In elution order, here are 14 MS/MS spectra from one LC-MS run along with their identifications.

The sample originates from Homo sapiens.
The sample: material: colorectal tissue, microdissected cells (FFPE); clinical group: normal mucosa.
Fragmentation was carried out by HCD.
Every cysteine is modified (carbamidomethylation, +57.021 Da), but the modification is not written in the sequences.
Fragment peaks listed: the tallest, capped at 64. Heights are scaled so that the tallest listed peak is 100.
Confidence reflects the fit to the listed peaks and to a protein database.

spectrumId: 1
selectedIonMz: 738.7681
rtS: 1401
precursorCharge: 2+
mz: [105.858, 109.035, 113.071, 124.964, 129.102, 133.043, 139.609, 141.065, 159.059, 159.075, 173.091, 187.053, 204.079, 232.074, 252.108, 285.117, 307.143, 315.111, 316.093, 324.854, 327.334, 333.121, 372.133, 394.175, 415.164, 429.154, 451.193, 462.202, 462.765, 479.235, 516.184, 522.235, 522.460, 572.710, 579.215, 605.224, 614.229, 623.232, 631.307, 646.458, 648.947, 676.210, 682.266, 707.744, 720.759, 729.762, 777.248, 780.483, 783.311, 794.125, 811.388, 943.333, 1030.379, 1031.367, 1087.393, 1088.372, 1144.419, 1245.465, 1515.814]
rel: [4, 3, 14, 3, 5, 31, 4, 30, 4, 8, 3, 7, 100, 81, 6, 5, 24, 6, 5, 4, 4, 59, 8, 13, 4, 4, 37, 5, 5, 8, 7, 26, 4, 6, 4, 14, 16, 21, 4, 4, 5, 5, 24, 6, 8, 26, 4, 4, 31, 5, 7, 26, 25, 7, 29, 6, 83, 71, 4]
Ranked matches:
* CATGGSCTCAGSCK: 0.99
Fragment assignments: 204.079 [a_2]; 1144.419 [y_11]; 232.074 [b_2]; 1245.465 [y_12]; 333.121 [b_3]; 451.193 [y_4]; 783.311 [y_7]; 133.043 [a_1]; 141.065 [int. TG-H2O]; 1087.393 [y_10]; 729.762 [p-H2O^2+]; 943.333 [y_8]; 522.235 [y_5]; 1030.379 [y_9]; 682.266 [y_6]; 307.143 [y_2]; 623.232 [y_12^2+]; 614.229 [y_12-H2O^2+]; 394.175 [y_3]; 372.133 [b_4-H2O]; 159.075 [int. TG]; 516.184 [b_6-H2O]; 315.111 [b_3-H2O]; 572.710 [y_11^2+]; 129.102 [y_1-H2O]; 676.210 [b_7-H2O]; 429.154 [b_5-H2O]; 173.091 [int. AT]

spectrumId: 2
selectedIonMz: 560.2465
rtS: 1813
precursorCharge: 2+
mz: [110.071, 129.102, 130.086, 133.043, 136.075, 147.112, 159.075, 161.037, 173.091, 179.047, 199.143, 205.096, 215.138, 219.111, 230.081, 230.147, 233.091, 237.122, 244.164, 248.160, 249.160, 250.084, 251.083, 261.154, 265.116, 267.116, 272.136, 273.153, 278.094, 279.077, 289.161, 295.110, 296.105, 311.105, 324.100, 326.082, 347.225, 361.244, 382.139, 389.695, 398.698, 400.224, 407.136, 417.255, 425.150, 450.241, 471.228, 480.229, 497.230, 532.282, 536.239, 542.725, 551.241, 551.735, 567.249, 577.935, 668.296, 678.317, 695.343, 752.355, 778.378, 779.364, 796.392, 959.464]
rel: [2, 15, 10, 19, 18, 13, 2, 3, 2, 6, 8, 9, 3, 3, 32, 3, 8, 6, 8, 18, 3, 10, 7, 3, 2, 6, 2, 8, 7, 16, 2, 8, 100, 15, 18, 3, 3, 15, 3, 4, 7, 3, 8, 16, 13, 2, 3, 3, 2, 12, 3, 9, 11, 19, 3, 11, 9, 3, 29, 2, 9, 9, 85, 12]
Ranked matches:
* CYTYDRNK: 0.99
Fragment assignments: 296.105 [a_2]; 796.392 [y_6]; 695.343 [y_5]; 133.043 [a_1]; 551.735 [p-NH3^2+]; 136.075 [immonium Y]; 324.100 [b_2]; 417.255 [y_3]; 129.102 [y_1-H2O]; 147.112 [y_1]; 425.150 [b_3]; 532.282 [y_4]; 959.464 [y_7]; 551.241 [p-H2O^2+]; 130.086 [y_1-NH3]; 779.364 [y_6-NH3]; 778.378 [y_6-H2O]; 407.136 [b_3-H2O]; 398.698 [y_6^2+]; 237.122 [int. YT-CO]; 389.695 [y_6-H2O^2+]; 678.317 [y_5-NH3]; 261.154 [y_2]; 471.228 [y_7-H2O^2+]; 480.229 [y_7^2+]; 400.224 [y_3-NH3]; 272.136 [int. DR]; 265.116 [int. YT]

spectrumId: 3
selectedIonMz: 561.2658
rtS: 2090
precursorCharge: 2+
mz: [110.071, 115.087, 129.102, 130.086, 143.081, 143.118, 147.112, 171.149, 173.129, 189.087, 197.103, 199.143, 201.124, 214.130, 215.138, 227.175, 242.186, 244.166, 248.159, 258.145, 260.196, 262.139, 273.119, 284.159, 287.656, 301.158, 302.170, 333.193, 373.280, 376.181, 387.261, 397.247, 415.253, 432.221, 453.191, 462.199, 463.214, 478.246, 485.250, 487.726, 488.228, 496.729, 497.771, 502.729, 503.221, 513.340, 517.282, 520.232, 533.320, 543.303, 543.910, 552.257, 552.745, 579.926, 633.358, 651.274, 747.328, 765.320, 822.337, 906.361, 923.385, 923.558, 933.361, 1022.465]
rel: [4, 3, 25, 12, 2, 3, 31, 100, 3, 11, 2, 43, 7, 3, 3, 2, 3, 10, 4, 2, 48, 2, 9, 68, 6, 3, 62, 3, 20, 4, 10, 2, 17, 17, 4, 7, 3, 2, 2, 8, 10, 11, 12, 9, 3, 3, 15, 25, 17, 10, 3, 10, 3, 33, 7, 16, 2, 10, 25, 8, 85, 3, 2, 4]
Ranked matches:
* VVTGNMGSNDK: 0.99
Fragment assignments: 171.149 [a_2]; 923.385 [y_9]; 199.143 [b_2]; 147.112 [y_1]; 129.102 [y_1-H2O]; 822.337 [y_8]; 520.232 [y_5]; 651.274 [y_6]; 130.086 [y_1-NH3]; 552.257 [p-H2O^2+]; 765.320 [y_7]; 502.729 [y_10-H2O^2+]; 273.119 [int. TGN]; 906.361 [y_9-NH3]; 201.124 [int. VT]; 462.199 [y_9^2+]; 376.181 [y_3]; 453.191 [y_9-H2O^2+]; 503.221 [y_10-NH3^2+]; 463.214 [y_4]; 173.129 [int. VT-CO]; 262.139 [y_2]; 258.145 [int. VTG]

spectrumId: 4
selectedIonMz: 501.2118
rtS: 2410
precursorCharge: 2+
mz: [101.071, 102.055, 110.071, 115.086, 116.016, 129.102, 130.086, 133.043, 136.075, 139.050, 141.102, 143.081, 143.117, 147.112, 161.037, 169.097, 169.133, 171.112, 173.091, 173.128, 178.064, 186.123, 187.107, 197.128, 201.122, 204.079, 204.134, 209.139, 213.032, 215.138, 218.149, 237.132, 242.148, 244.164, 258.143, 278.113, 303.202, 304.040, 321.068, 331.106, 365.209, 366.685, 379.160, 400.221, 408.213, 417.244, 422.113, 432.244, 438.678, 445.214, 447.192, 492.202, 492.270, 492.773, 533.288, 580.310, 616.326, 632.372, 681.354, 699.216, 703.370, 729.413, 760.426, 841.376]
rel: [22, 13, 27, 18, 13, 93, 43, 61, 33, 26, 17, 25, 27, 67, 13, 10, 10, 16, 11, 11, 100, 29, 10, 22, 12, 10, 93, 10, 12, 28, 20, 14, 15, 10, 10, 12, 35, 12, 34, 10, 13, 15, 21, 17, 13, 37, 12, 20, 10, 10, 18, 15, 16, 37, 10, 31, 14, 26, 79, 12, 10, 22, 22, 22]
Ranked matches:
* CCTYNVGK: 0.99
Fragment assignments: 129.102 [y_1-H2O]; 204.134 [y_2]; 681.354 [y_6]; 147.112 [y_1]; 133.043 [a_1]; 130.086 [y_1-NH3]; 417.244 [y_4]; 303.202 [y_3]; 321.068 [b_2]; 136.075 [immonium Y]; 580.310 [y_5]; 186.123 [y_2-H2O]; 841.376 [y_7]; 379.160 [int. TYN]; 400.221 [y_4-NH3]; 492.202 [p-H2O^2+]; 422.113 [b_3]; 699.216 [b_5]; 187.107 [y_2-NH3]

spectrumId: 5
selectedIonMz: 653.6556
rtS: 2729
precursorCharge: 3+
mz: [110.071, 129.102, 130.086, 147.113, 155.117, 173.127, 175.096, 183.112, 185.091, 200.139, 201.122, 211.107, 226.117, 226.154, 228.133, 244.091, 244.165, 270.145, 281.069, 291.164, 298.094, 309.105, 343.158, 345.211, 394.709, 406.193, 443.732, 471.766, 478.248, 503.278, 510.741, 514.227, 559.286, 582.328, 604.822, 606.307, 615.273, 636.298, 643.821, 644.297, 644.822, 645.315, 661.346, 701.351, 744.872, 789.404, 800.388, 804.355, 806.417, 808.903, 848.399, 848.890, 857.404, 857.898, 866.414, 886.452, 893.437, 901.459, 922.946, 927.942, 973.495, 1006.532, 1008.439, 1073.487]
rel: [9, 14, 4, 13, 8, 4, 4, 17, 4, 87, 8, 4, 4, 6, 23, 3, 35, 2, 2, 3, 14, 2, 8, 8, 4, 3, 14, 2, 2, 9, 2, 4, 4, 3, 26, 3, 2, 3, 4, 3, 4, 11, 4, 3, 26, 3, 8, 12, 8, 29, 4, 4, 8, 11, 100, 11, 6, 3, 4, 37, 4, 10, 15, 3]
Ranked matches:
* NLDQSQRGSSPQNTTTPK: 0.99
Fragment assignments: 866.414 [y_16^2+]; 200.139 [a_2]; 244.165 [y_2]; 808.903 [y_15^2+]; 744.872 [y_14^2+]; 228.133 [b_2]; 129.102 [y_1-H2O]; 443.732 [y_8^2+]; 147.113 [y_1]; 886.452 [y_8]; 857.898 [y_16-NH3^2+]; 343.158 [b_3]; 345.211 [y_3]; 800.388 [y_15-NH3^2+]; 857.404 [y_16-H2O^2+]; 226.154 [y_2-H2O]; 661.346 [y_6]; 226.117 [int. PQ]; 973.495 [y_9]; 130.086 [y_1-NH3]; 211.107 [b_2-NH3]; 922.946 [y_17^2+]; 559.286 [y_11^2+]; 185.091 [int. SP]; 701.351 [y_13^2+]; 1073.487 [b_10]; 789.404 [y_7]; 244.091 [int. DQ]; 478.248 [y_9-H2O^2+]

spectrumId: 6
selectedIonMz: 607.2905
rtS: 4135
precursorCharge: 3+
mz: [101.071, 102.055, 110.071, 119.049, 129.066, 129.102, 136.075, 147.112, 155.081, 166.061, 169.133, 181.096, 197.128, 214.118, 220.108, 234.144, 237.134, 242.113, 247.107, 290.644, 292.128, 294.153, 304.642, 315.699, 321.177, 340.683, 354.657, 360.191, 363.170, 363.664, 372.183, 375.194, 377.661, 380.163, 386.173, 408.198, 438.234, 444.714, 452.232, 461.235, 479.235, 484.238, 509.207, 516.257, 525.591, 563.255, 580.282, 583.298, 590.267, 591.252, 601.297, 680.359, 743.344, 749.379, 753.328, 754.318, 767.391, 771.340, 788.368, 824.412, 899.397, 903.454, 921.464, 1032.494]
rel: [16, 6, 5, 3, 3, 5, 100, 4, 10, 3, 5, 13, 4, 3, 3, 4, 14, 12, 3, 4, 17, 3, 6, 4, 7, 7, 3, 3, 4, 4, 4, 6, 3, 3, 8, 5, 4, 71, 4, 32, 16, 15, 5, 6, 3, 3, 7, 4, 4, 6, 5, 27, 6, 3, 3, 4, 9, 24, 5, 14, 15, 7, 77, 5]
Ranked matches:
* VHGNAEYQPGSPVYSSK: 0.99
Fragment assignments: 136.075 [immonium Y]; 921.464 [y_9]; 461.235 [y_9^2+]; 680.359 [y_6]; 771.340 [b_7]; 292.128 [int. YQ]; 101.071 [immonium Q]; 479.235 [b_5]; 484.238 [y_4]; 899.397 [b_8]; 824.412 [y_8]; 237.134 [b_2]; 242.113 [int. PGS]; 155.081 [int. PG]; 767.391 [y_7]; 386.173 [b_7^2+]; 321.177 [y_3]; 903.454 [y_9-H2O]; 340.683 [y_6^2+]; 516.257 [y_10-H2O^2+]; 743.344 [a_7]; 304.642 [b_6^2+]; 591.252 [b_6-NH3]; 375.194 [y_7-H2O^2+]; 102.055 [immonium E]; 1032.494 [y_10-NH3]; 110.071 [immonium H]; 169.133 [int. PV-CO]; 601.297 [int. PGSPVY]; 408.198 [b_4]; 129.102 [y_1-H2O]; 147.112 [y_1]; 590.267 [b_6-H2O]; 452.232 [y_9-H2O^2+]; 197.128 [int. PV]; 754.318 [b_7-NH3]; 438.234 [int. PGSPV]; 234.144 [y_2]; 377.661 [b_7-NH3^2+]; 360.191 [int. PVY]; 294.153 [b_3]; 753.328 [b_7-H2O]; 749.379 [y_7-H2O]

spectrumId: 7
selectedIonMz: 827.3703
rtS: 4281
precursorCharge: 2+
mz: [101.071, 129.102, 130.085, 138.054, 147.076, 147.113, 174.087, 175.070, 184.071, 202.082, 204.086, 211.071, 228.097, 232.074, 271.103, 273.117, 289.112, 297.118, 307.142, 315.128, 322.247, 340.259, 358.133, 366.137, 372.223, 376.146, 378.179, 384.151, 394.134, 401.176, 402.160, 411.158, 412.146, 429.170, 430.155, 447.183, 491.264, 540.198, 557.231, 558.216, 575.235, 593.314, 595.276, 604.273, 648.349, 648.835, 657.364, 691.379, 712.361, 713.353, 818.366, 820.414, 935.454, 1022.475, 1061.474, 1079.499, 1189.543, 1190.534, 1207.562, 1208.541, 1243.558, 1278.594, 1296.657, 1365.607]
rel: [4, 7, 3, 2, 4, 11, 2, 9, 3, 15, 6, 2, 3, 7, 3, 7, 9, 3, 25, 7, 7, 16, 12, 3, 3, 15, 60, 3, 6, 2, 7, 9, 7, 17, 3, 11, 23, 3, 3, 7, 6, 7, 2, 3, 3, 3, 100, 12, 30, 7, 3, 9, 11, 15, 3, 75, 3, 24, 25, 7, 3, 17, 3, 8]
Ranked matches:
* SSNSAQGSDESLIACK: 0.99
Fragment assignments: 1079.499 [y_10]; 378.179 [y_3]; 307.142 [y_2]; 1207.562 [y_11]; 1190.534 [y_11-NH3]; 491.264 [y_4]; 429.170 [b_5-H2O]; 1278.594 [y_12]; 376.146 [b_4]; 202.082 [int. SN]; 1022.475 [y_9]; 691.379 [y_6]; 358.133 [b_4-H2O]; 935.454 [y_8]; 447.183 [b_5]; 147.113 [y_1]; 175.070 [b_2]; 289.112 [b_3]; 820.414 [y_7]; 1365.607 [y_13]; 129.102 [y_1-H2O]; 232.074 [int. AC]; 273.117 [int. NSA]; 558.216 [b_6-NH3]; 575.235 [b_6]; 101.071 [immonium Q]; 147.076 [a_2]; 818.366 [p-H2O^2+]; 1189.543 [y_11-H2O]; 271.103 [b_3-H2O]; 430.155 [b_5-NH3]; 604.273 [y_11^2+]; 184.071 [int. SN-H2O]; 557.231 [b_6-H2O]; 1061.474 [y_10-H2O]; 130.085 [y_1-NH3]; 174.087 [int. SN-CO]; 595.276 [y_11-H2O^2+]; 401.176 [int. NSAQ]

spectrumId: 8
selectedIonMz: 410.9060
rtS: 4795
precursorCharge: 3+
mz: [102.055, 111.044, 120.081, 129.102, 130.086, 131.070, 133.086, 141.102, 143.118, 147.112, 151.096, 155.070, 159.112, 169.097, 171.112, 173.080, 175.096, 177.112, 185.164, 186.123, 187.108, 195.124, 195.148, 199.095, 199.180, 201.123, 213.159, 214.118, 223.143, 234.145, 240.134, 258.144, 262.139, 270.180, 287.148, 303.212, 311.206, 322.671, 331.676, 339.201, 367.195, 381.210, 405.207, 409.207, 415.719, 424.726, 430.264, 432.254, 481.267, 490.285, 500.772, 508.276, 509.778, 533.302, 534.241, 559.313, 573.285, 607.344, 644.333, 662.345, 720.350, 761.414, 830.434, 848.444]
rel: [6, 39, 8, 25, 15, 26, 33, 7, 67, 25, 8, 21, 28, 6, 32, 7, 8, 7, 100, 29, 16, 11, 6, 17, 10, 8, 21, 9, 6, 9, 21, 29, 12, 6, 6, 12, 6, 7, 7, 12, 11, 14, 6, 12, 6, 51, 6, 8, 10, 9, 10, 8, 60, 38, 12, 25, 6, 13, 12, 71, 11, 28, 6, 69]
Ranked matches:
* IVGLSVETERK: 0.99
Fragment assignments: 185.164 [a_2]; 662.345 [y_5]; 848.444 [y_7]; 143.118 [int. GL-CO]; 509.778 [y_9^2+]; 424.726 [y_7^2+]; 533.302 [y_4]; 171.112 [int. GL]; 258.144 [int. GLS]; 761.414 [y_6]; 159.112 [int. SV-CO]; 559.313 [y_10^2+]; 147.112 [y_1]; 129.102 [y_1-H2O]; 213.159 [b_2]; 240.134 [int. GLS-H2O]; 187.108 [int. SV]; 130.086 [y_1-NH3]; 381.210 [y_6^2+]; 644.333 [y_5-H2O]; 303.212 [y_2]; 500.772 [y_9-H2O^2+]; 481.267 [y_8^2+]; 432.254 [y_3]; 201.123 [int. LS]; 331.676 [y_5^2+]; 322.671 [y_5-H2O^2+]; 102.055 [immonium E]; 830.434 [y_7-H2O]; 169.097 [int. SV-H2O]; 270.180 [b_3]; 415.719 [y_7-H2O^2+]; 195.148 [b_2-H2O]

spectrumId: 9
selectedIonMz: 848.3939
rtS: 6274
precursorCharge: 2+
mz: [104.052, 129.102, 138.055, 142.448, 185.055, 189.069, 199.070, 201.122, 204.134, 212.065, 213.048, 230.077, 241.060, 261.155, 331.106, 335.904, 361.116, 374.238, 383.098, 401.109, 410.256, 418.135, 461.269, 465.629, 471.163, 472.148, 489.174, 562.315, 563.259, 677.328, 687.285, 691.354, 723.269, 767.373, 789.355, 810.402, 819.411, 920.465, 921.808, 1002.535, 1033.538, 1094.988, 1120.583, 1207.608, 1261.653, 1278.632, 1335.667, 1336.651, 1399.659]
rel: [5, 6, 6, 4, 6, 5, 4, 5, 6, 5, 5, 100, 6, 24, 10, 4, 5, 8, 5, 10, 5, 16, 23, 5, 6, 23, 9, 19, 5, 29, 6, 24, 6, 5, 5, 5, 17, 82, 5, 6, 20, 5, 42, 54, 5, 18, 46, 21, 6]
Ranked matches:
* DNMGASSITQETSLGGK: 0.99
Fragment assignments: 230.077 [b_2]; 920.465 [y_9]; 1207.608 [y_12]; 1335.667 [y_14]; 1120.583 [y_11]; 691.354 [y_7]; 261.155 [y_3]; 472.148 [b_5-NH3]; 461.269 [y_5]; 1033.538 [y_10]; 562.315 [y_6]; 1278.632 [y_13]; 819.411 [y_8]; 418.135 [b_4]; 401.109 [b_4-NH3]; 489.174 [b_5]; 374.238 [y_4]; 129.102 [y_1-H2O]; 471.163 [b_5-H2O]; 204.134 [y_2]; 213.048 [b_2-NH3]; 212.065 [b_2-H2O]; 361.116 [b_3]; 104.052 [immonium M]; 189.069 [int. MG]; 201.122 [int. SI]

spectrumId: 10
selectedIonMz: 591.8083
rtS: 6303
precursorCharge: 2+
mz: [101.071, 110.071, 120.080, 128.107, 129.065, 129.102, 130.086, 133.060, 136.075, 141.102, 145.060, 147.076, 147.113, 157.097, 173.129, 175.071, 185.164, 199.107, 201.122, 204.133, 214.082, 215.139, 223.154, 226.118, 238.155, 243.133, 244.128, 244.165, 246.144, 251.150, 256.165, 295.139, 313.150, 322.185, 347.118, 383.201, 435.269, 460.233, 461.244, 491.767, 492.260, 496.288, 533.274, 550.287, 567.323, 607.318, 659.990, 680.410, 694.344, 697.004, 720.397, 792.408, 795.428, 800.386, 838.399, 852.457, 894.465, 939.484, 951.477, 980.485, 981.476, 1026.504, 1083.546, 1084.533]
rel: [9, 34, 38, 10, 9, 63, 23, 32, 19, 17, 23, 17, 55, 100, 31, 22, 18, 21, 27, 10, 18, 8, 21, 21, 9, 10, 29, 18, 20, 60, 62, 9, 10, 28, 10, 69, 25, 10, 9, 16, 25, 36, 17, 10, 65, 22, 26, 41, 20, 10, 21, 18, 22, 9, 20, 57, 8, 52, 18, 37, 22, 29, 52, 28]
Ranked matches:
* VGSSGDIALHIN: 0.99
Fragment assignments: 157.097 [b_2]; 383.201 [y_3]; 567.323 [y_5]; 129.102 [a_2]; 251.150 [int. LH]; 852.457 [y_8]; 939.484 [y_9]; 1083.546 [y_11]; 680.410 [y_6]; 496.288 [y_4]; 110.071 [immonium H]; 133.060 [y_1]; 244.128 [b_3]; 1026.504 [y_10]; 322.185 [int. ALH]; 435.269 [int. IALH]; 145.060 [int. GS]; 175.071 [int. SS]; 795.428 [y_7]; 226.118 [b_3-H2O]; 223.154 [int. LH-CO]; 246.144 [y_2]; 147.076 [int. SS-CO]; 533.274 [y_11-H2O^2+]; 347.118 [int. SSGD]; 460.233 [b_10-H2O^2+]; 313.150 [b_4-H2O]; 461.244 [y_9-H2O^2+]

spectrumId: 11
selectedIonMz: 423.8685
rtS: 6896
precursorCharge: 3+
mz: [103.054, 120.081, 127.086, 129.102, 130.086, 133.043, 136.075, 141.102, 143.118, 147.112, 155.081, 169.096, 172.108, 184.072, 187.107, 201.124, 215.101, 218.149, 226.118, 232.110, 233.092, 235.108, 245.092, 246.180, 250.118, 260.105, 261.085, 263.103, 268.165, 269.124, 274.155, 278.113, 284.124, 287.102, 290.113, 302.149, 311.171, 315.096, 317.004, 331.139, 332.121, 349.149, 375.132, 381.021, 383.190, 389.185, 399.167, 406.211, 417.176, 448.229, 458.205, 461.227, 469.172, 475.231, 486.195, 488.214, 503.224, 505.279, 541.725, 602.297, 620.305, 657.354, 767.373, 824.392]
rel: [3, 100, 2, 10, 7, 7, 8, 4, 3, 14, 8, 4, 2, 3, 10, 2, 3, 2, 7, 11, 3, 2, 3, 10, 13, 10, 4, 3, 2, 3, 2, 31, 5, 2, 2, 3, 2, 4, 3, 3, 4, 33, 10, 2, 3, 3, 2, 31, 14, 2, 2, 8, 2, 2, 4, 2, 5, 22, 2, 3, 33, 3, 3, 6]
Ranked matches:
* NYAPGFDVCVK: 0.99
Fragment assignments: 120.081 [immonium F]; 349.149 [b_3]; 620.305 [y_5]; 406.211 [y_3]; 278.113 [b_2]; 505.279 [y_4]; 417.176 [int. PGFD]; 147.112 [y_1]; 250.118 [a_2]; 246.180 [y_2]; 129.102 [y_1-H2O]; 375.132 [int. DVC]; 260.105 [b_2-H2O]; 187.107 [int. DV-CO]; 461.227 [y_8^2+]; 136.075 [immonium Y]; 155.081 [int. PG]; 130.086 [y_1-NH3]; 226.118 [int. APG]; 133.043 [immonium C(cam)]; 824.392 [y_7]; 503.224 [b_5]; 261.085 [b_2-NH3]; 486.195 [b_5-NH3]; 169.096 [int. AP]; 141.102 [int. AP-CO]; 332.121 [b_3-NH3]; 215.101 [int. DV]; 302.149 [int. PGF]; 331.139 [b_3-H2O]; 389.185 [y_3-NH3]; 263.103 [int. FD]; 767.373 [y_6]; 602.297 [y_5-H2O]; 235.108 [int. YA]; 127.086 [int. PG-CO]; 475.231 [a_5]

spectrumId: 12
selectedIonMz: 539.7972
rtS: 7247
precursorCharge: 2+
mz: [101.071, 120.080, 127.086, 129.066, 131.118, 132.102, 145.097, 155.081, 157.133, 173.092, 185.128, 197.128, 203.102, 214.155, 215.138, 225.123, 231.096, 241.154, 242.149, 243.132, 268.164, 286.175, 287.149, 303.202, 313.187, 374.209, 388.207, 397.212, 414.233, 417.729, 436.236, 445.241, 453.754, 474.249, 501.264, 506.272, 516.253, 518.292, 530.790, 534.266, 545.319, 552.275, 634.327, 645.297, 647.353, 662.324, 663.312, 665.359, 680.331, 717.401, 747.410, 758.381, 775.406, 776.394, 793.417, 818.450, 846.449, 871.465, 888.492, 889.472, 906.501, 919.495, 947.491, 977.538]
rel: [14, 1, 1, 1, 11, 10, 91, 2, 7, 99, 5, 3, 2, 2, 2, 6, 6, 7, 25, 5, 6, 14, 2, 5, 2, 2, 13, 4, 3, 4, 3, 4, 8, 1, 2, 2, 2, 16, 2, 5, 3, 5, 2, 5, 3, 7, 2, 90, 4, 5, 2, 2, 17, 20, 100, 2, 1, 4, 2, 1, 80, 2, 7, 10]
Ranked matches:
* TALQFRTEI: 0.99
Fragment assignments: 793.417 [y_6]; 173.092 [b_2]; 145.097 [a_2]; 665.359 [y_5]; 906.501 [y_7]; 242.149 [int. LQ]; 776.394 [y_6-NH3]; 775.406 [y_6-H2O]; 518.292 [y_4]; 101.071 [immonium Q]; 286.175 [b_3]; 388.207 [y_6-H2O^2+]; 132.102 [y_1]; 977.538 [y_8]; 453.754 [y_7^2+]; 947.491 [b_8]; 157.133 [int. AL-CO]; 231.096 [int. TE]; 268.164 [b_3-H2O]; 243.132 [y_2-H2O]; 534.266 [int. FRTE]; 717.401 [b_6]; 185.128 [int. AL]; 445.241 [y_7-NH3^2+]; 397.212 [y_6^2+]; 414.233 [b_4]; 647.353 [y_5-H2O]; 545.319 [int. LQFR]; 530.790 [p-H2O^2+]; 203.102 [int. TE-CO]; 919.495 [a_8]; 818.450 [b_7]; 313.187 [int. ALQ]; 888.492 [y_7-H2O]; 155.081 [b_2-H2O]; 501.264 [y_4-NH3]; 214.155 [int. LQ-CO]; 889.472 [y_7-NH3]; 474.249 [b_8^2+]; 120.080 [immonium F]

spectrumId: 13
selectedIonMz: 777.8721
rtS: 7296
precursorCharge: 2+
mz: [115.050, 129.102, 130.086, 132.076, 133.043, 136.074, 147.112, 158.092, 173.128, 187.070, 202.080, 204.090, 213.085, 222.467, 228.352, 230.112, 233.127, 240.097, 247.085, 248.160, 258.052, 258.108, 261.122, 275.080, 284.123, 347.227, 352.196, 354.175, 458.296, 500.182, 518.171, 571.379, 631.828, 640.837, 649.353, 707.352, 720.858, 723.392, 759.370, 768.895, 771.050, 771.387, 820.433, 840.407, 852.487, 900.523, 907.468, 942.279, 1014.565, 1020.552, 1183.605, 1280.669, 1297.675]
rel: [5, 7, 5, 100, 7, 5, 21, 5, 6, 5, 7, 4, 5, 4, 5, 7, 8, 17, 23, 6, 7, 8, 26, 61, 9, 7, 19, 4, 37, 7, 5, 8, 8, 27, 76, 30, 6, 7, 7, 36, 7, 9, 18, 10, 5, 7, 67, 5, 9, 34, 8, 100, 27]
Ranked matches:
* NCPYLSLTSGDVTK: 0.99
Fragment assignments: 1280.669 [y_12]; 907.468 [y_9]; 275.080 [b_2]; 1020.552 [y_10]; 707.352 [y_7]; 640.837 [y_12^2+]; 261.122 [int. PY]; 247.085 [a_2]; 147.112 [y_1]; 820.433 [y_8]; 631.828 [y_12-H2O^2+]; 233.127 [int. PY-CO]; 1183.605 [y_11]; 347.227 [y_3]; 258.052 [b_2-NH3]; 133.043 [immonium C(cam)]; 129.102 [y_1-H2O]; 720.858 [y_13^2+]; 248.160 [y_2]; 130.086 [y_1-NH3]; 518.171 [b_4-NH3]; 136.074 [immonium Y]; 354.175 [y_7^2+]

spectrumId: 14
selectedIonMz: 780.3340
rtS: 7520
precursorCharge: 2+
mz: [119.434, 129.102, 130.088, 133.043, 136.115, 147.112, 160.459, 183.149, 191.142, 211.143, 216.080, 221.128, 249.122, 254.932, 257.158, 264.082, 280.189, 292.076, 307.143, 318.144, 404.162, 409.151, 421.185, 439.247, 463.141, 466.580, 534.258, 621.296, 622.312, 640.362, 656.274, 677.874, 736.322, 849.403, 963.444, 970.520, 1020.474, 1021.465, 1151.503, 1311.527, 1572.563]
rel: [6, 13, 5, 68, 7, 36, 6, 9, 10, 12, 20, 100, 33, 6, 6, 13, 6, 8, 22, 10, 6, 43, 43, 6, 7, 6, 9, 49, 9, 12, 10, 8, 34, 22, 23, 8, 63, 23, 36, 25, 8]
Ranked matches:
* TFCMGNIDSINCK: 0.99
Fragment assignments: 221.128 [a_2]; 133.043 [immonium C(cam)]; 1020.474 [y_9]; 621.296 [y_5]; 421.185 [y_3]; 409.151 [b_3]; 147.112 [y_1]; 1151.503 [y_10]; 736.322 [y_6]; 249.122 [b_2]; 1311.527 [y_11]; 963.444 [y_8]; 307.143 [y_2]; 849.403 [y_7]; 264.082 [int. CM-CO]; 129.102 [y_1-H2O]; 656.274 [y_11^2+]; 534.258 [y_4]; 292.076 [int. CM]; 463.141 [int. CMGN]; 404.162 [y_3-NH3]; 130.088 [y_1-NH3]